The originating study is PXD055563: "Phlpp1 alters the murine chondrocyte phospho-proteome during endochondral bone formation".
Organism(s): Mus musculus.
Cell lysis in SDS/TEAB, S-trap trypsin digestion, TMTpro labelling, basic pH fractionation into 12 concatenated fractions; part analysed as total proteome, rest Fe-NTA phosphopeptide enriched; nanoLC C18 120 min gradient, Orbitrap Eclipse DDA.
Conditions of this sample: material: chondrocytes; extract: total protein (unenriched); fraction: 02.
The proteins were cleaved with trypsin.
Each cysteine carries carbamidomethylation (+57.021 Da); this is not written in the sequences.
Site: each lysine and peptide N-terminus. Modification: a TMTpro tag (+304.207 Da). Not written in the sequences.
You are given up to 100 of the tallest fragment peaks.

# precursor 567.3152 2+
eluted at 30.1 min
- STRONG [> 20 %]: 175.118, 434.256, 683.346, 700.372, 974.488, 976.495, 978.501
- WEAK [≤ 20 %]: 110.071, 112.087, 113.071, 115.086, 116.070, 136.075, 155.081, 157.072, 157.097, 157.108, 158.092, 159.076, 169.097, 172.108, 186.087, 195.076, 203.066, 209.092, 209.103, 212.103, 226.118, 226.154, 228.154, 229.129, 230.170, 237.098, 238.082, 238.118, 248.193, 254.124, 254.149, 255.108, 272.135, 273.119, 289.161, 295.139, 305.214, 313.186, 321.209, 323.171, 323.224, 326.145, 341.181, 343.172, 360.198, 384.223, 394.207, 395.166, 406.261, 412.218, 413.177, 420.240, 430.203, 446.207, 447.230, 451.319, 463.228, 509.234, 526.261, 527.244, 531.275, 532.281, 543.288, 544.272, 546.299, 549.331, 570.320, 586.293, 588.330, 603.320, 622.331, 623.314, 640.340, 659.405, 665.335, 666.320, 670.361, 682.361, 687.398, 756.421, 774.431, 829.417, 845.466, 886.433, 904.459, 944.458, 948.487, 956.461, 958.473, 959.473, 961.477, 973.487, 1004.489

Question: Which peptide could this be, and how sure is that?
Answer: EPGVSANR (0.99)

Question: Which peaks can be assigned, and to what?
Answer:
112.087,imm R-NH3
157.108,y1-H2O
158.092,y1-NH3
175.118,y1
254.149,PGV internal
255.108,SAN-H2O internal
272.135,y2-NH3
273.119,SAN internal
289.161,y2
305.214,cleaved tag
341.181,PGVS internal
343.172,y3-NH3
360.198,y3
406.261,a1
412.218,PGVSA internal
430.203,y4-NH3
434.256,b1
447.230,y4
526.261,PGVSAN internal
546.299,y5
570.320,b3-H2O
586.293,y6-NH3
588.330,b3
603.320,y6
659.405,a4
682.361,y7-H2O
683.346,y7-NH3
687.398,b4
700.372,y7
756.421,b5-H2O
774.431,b5
845.466,b6

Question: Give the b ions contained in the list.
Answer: b1, b3, b4, b5 and b6.

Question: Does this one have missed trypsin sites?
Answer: No site was missed.